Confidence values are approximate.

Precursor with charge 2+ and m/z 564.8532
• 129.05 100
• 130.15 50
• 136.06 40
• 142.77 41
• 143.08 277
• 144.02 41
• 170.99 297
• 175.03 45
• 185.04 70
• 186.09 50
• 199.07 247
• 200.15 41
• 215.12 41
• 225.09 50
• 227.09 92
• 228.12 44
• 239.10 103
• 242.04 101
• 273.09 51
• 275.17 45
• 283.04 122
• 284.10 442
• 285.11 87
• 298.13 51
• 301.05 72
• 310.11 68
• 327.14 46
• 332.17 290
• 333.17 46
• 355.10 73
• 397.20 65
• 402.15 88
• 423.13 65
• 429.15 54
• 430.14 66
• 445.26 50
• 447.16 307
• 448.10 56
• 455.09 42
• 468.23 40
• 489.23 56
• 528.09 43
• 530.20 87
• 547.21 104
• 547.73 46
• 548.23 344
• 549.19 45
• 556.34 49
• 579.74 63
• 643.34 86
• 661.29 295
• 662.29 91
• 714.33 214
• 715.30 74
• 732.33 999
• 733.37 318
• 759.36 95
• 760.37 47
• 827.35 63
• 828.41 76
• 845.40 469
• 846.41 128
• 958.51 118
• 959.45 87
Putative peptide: GILIALTDGKK, almost certain, 99%
Modified residues: none
Chemical formula: C51H93N13O15
Precursor mass error: +0.4 ppm
Bonds covered: 8 of 10
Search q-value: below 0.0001
Protein: Nitrogenase molybdenum-iron protein beta chain (nifK, O84930)
Location: 202-212
Order taken from the database: G1-I2
Annotated peaks: y1-H2O+ = 129.05; a2+ = 143.08; b2+ = 170.99; y2+ = 275.17; b3+ = 284.10; y3+ = 332.17; b4+ = 397.20; y8++ = 423.13; y4-H2O+ = 429.15; y4-NH3+ = 430.14; y4+ = 447.16; y4+ isotope = 448.10; b5+ = 468.23; y5-H2O+ = 530.20; y5+ = 548.23; y5+ isotope = 549.19; y6-H2O+ = 643.34; y6+ = 661.29; y6+ isotope = 662.29; y7-H2O+ = 714.33; y7+ = 732.33; y7+ isotope = 733.37; y8-H2O+ = 827.35; y8-NH3+ = 828.41; y8+ = 845.40; y8+ isotope = 846.41; y9+ = 958.51; y9+ isotope = 959.45

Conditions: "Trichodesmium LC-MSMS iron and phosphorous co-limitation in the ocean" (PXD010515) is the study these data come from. The sample analysed here came from Trichodesmium erythraeum IMS101. Conditions of this sample: strain: IMS101. Digestion of the proteins employed trypsin. The instrument was Orbitrap Fusion. Fragment masses are of low resolution, good to about 0.5 m/z.